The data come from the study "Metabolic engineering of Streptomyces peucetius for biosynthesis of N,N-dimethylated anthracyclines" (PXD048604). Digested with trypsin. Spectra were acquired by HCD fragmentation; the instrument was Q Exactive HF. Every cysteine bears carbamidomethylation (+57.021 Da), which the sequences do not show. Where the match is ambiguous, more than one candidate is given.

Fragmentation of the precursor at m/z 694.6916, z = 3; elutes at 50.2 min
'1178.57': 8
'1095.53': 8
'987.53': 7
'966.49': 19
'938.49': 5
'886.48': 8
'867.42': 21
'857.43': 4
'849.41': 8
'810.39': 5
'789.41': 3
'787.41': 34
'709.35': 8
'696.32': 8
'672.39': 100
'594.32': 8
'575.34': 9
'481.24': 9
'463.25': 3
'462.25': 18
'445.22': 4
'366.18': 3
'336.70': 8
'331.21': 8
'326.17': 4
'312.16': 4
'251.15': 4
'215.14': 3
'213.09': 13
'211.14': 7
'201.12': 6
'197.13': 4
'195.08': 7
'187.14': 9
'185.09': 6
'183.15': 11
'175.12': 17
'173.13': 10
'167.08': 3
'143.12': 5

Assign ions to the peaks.
173.13 internal TV-CO, 175.12 y1, 183.15 internal PI-CO, 185.09 internal DP-CO, 187.14 a2, 197.13 b2-H2O, 201.12 internal TV, 211.14 internal PI, 213.09 internal DP, 215.14 b2, 251.15 internal HL, 312.16 internal VDP, 326.17 b3-H2O, 331.21 y3, 336.70 y6++, 366.18 internal HLD, 445.22 y4-NH3, 462.25 y4, 481.24 b4, 575.34 y5, 594.32 b5, 672.39 y6, 709.35 b6, 787.41 y7, 810.39 b7, 849.41 b8-H2O, 867.42 b8, 886.48 y8, 938.49 a9, 966.49 b9, 987.53 y9, 1095.53 b10, 1178.57 b11-H2O

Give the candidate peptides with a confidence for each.
1. TLEHLDTGVETVDPIMGVR (very high, 99%)